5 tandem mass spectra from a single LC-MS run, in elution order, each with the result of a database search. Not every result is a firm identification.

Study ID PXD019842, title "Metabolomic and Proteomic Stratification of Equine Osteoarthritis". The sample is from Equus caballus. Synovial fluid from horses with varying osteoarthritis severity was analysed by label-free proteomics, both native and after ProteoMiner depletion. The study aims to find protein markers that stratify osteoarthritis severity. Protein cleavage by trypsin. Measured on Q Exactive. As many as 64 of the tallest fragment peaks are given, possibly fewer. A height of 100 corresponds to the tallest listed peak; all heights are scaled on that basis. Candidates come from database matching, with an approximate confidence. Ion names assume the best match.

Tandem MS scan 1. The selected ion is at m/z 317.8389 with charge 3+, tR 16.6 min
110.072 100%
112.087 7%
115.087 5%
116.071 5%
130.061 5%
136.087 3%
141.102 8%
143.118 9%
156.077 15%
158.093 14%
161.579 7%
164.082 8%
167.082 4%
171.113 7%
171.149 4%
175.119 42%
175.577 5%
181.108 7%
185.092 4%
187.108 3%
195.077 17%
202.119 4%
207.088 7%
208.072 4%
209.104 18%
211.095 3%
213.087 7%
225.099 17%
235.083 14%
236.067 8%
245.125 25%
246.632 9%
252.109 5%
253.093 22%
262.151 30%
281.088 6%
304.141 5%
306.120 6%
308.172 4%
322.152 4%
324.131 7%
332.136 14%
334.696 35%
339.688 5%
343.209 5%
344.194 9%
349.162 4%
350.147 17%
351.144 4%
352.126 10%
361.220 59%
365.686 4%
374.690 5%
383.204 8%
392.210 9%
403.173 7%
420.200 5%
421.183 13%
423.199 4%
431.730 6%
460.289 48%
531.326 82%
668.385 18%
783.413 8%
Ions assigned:
110.072  imm(H)
112.087  imm(R-NH3)
141.102  a2
143.118  internal AV-CO
158.093  y1-NH3
171.113  internal AV
175.119  y1
181.108  internal HA-CO
185.092  internal PN(deam)-CO
187.108  internal VS
209.104  internal HA
211.095  b4^2
213.087  internal PN(deam)
225.099  internal N(deam)H-CO
245.125  y2-NH3
253.093  internal N(deam)H
262.151  y2
308.172  internal HAV
324.131  internal N(deam)HA
334.696  y6^2
343.209  y3-H2O
344.194  y3-NH3
350.147  internal PN(deam)H
361.220  y3
383.204  y7-H2O^2
392.210  y7^2
403.173  b4-H2O
421.183  b4
423.199  internal N(deam)HAV
431.730  y8-H2O^2
460.289  y4
531.326  y5
668.385  y6
783.413  y7
Leading candidate: APN(deam)HAVVSR
Estimated confidence: confident, 99%
Other candidates: none found
Molecular formula: C40H66N14O13; Bond coverage: 7 of 8

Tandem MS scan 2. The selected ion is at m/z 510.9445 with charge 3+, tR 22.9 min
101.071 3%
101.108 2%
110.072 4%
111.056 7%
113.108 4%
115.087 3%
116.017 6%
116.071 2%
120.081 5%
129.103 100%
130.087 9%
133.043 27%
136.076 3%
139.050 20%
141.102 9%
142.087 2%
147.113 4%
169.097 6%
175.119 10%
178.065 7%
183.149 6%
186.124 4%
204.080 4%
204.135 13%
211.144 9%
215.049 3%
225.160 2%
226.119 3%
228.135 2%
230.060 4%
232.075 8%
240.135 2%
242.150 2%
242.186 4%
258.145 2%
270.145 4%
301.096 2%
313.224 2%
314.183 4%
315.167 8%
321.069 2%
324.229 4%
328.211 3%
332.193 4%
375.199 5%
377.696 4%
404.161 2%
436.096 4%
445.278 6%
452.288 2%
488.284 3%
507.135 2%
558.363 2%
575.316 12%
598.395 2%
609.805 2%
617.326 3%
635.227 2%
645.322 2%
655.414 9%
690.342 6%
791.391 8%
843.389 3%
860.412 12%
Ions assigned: no ion series assigned
Leading candidate: none found

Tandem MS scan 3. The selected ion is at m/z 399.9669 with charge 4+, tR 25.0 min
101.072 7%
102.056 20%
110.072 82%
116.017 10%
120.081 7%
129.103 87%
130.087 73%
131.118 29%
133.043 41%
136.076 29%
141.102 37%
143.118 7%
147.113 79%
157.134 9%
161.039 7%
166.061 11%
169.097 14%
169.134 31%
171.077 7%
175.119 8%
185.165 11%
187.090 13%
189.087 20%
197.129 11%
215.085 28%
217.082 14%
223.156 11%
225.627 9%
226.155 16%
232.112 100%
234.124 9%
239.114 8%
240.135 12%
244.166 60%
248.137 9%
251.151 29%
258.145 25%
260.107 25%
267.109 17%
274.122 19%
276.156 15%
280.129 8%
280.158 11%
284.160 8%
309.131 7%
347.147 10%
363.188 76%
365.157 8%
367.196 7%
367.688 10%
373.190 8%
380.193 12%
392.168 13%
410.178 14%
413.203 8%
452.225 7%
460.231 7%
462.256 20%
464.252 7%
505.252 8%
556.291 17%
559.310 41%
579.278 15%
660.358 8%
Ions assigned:
102.056  imm(E)
110.072  imm(H)
129.103  y1-H2O
130.087  y1-NH3
133.043  imm(C(cam))
147.113  y1
258.145  y2-H2O
274.122  b2
276.156  y2
280.158  y5^2
284.160  internal PVS
363.188  y3
373.190  b3
413.203  internal PVSE
452.225  internal H(cam)EK
462.256  y4
556.291  y9^2
559.310  y5
660.358  y6
Leading candidate: LC(cam)VLH(cam)EKTPVSEK
Estimated confidence: tentative, 40%
Other candidates: LC(cam)VLHEK(cam)TPVSEK (doubtful, 20%); LC(cam)VLHE(cam)KTPVSEK (doubtful, 15%)
Same sequence; the site is what is uncertain.

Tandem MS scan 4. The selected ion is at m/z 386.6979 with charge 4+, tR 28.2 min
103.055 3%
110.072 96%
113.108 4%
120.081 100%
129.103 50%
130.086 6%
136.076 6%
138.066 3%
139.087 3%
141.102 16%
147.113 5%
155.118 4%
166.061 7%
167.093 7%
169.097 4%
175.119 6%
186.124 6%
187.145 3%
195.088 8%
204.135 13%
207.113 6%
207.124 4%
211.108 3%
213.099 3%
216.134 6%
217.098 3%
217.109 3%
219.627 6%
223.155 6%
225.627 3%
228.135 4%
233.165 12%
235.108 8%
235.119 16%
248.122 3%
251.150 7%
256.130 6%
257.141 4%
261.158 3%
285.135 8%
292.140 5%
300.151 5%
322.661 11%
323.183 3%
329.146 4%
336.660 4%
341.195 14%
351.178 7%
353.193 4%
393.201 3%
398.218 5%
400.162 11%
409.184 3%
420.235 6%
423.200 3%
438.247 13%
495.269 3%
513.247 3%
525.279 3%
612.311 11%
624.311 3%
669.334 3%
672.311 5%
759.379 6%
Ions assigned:
110.072  imm(H)
120.081  imm(F)
129.103  y1-H2O
130.086  y1-NH3
147.113  y1
167.093  internal HG-CO
186.124  y2-H2O
195.088  internal HG
204.135  y2
207.113  internal FS-CO
207.124  internal PH-CO
216.134  b2
217.098  internal FS-H2O
219.627  y4^2
233.165  internal LF-CO
235.108  internal FS
235.119  internal PH
261.158  internal LF
292.140  internal PHG
323.183  y3-H2O
336.660  b5^2
341.195  y3
393.201  b6^2
409.184  internal SSPH
420.235  y4-H2O
438.247  y4
525.279  y5
612.311  y6
672.311  b5
759.379  y7
Leading candidate: SKDFH(cam)LFSSPHGK
Estimated confidence: tentative, 40%
Other candidates: (cam)-SKDFHLFSSPHGK (doubtful, 20%); SKD(cam)FHLFSSPHGK (doubtful, 10%)
Same sequence; the site is what is uncertain.

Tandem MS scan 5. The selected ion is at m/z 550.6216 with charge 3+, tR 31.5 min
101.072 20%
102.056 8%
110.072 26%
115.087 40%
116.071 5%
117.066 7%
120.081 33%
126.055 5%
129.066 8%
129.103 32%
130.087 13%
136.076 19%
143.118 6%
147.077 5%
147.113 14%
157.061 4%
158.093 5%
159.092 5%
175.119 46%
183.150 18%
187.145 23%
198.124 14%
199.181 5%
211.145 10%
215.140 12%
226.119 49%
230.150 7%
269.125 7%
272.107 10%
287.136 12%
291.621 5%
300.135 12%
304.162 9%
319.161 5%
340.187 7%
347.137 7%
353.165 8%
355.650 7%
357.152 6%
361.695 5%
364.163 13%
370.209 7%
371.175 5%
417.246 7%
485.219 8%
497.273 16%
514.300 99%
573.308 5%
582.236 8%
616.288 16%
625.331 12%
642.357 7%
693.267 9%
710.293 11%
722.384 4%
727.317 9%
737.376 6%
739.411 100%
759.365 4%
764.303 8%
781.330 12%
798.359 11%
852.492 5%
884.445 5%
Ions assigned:
101.072  imm(Q)
102.056  imm(E)
158.093  y1-NH3
175.119  y1
183.150  internal LP-CO
198.124  internal PQ-CO
211.145  internal LP
226.119  internal PQ
272.107  b2
287.136  y2-NH3
291.621  b5-NH3^2
300.135  b5^2
304.162  y2
340.187  internal PIE
353.165  b3-H2O
355.650  b6-NH3^2
357.152  internal NNQ
361.695  y6-NH3^2
364.163  b6^2
370.209  y6^2
371.175  b3
417.246  y3
485.219  b4
497.273  y4-NH3
514.300  y4
582.236  b5-NH3
625.331  y5-NH3
642.357  y5
710.293  b6-NH3
722.384  y6-NH3
727.317  b6
739.411  y6
781.330  b7-NH3
798.359  b7
852.492  y7
Leading candidate: C(pyrocam)KVNNQALPQPIER
Estimated confidence: leaning, 75%
Other candidates: none found